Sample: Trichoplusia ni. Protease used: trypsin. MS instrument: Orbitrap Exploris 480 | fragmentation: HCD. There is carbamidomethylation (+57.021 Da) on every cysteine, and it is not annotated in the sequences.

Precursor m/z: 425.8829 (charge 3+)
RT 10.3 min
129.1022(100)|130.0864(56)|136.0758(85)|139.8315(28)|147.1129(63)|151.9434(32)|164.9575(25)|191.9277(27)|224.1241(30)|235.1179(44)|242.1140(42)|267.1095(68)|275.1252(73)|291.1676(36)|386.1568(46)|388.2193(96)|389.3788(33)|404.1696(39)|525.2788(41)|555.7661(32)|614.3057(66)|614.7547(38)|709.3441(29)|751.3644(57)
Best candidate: HHEPLHHPGSK 0.99
Calculated monoisotopic mass: 1274.6269 Da
Precursor error: +0.0 ppm
Source protein: Nucleobindin-2 isoform X1 (LOC113493950, A0A7E5VHL9)
Residues: 204-214
Organism: Trichoplusia ni
Neutral mass: 1274.627 Da
Order not shown by the fragments: P4-L5, G9-S10
Assignments:
129.1022(100) <y1-H2O>|130.0864(56) <y1-NH3>|136.0758(85) <unknown>|139.8315(28) <unknown>|147.1129(63) <y1>|151.9434(32) <unknown>|164.9575(25) <unknown>|191.9277(27) <unknown>|224.1241(30) <unknown>|235.1179(44) <HP internal>|242.1140(42) <PGS internal>|267.1095(68) <HE internal>|275.1252(73) <b2>|291.1676(36) <y3>|386.1568(46) <b3-H2O>|388.2193(96) <y4>|389.3788(33) <unknown>|404.1696(39) <b3>|525.2788(41) <y5>|555.7661(32) <unknown>|614.3057(66) <b5>|614.7547(38) <unknown>|709.3441(29) <unknown>|751.3644(57) <b6>